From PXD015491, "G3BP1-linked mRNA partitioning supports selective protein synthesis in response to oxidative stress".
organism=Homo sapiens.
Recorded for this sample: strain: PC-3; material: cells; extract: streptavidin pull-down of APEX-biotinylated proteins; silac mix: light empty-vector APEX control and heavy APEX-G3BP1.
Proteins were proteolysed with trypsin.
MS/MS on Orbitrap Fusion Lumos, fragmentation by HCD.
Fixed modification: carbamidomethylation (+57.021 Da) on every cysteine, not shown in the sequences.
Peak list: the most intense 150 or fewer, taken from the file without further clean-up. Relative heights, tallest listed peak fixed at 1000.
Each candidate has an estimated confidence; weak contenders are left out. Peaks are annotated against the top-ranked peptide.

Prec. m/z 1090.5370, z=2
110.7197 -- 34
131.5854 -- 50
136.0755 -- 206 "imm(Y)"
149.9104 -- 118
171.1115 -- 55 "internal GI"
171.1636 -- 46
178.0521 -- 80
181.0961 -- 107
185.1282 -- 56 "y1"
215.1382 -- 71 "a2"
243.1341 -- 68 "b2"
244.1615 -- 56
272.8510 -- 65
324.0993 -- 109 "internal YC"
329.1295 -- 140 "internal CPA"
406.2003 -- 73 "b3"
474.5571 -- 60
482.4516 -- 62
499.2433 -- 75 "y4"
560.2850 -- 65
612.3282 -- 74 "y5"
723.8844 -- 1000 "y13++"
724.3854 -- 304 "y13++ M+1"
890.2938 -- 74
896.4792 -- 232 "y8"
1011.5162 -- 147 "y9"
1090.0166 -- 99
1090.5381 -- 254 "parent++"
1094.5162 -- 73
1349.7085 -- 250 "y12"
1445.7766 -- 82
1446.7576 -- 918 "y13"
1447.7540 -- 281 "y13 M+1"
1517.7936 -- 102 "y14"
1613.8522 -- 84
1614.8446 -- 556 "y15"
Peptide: EIYCPAPPQIDNGIIQGER(+10.01)
P(correct): 99%
Modifications: a heavy SILAC label on R19
Formula: C88[13C]6H148N22[15N]4O31S
Theoretical neutral mass: 2179.0607 Da
Cleavages seen: 11 of 18
Organism: Homo sapiens
Precursor neutral mass: 2179.059 Da